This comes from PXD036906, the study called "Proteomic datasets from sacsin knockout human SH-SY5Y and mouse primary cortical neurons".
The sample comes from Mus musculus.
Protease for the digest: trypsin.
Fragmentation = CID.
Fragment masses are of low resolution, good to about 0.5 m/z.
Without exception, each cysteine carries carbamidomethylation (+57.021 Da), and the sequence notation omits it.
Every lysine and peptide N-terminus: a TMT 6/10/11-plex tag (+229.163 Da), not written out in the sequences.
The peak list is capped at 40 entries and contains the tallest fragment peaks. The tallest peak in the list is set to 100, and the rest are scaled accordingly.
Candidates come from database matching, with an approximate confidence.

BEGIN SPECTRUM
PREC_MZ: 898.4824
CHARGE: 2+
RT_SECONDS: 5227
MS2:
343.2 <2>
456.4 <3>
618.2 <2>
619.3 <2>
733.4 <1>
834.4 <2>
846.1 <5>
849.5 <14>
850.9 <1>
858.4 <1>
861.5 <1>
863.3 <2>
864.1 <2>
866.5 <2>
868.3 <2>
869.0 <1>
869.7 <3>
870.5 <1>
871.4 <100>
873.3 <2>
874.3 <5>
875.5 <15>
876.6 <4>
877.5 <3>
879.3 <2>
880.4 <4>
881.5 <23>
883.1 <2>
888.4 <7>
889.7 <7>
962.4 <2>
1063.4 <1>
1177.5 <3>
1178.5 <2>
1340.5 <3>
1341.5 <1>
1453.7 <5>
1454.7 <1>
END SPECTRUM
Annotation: 618.2 y5, 875.5 y7, 1177.5 y10, 1340.5 y11, 1453.7 y12, 343.2 b1, 456.4 b2, 889.7 parent-H2O++, 876.6 y7 isotope, 1341.5 y11 isotope, 1454.7 y12 isotope
Proposed sequence: ILYNTSQECLAVR (0.99)
PTMs: only the fixed ones; Formula: C75[13C]4H131N20[15N]O24S; Calculated monoisotopic mass: 1794.9501 Da; Precursor error: +0.1 ppm; Matched intensity: 19%; Bonds covered: 5 of 12